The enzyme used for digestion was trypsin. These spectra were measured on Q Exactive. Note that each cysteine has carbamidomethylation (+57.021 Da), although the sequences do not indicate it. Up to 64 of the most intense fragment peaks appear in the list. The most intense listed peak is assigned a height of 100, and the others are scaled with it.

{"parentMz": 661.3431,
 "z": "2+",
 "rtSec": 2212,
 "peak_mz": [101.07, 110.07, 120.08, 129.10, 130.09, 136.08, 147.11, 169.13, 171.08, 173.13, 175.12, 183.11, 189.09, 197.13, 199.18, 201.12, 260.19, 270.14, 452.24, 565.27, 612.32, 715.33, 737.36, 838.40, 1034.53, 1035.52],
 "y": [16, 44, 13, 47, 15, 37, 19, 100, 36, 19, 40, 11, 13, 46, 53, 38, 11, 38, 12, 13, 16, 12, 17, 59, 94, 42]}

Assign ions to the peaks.
175.12 (y1), 565.27 (y5), 737.36 (y7), 838.40 (y8), 1034.53 (y10), 189.09 (b2), 171.08 (b2-18), 270.14 (b3-18)

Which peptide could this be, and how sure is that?
STVPVTTAASMTR (confident, 99%)

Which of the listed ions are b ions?
b2.

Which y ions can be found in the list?
y1, y5, y7, y8 and y10.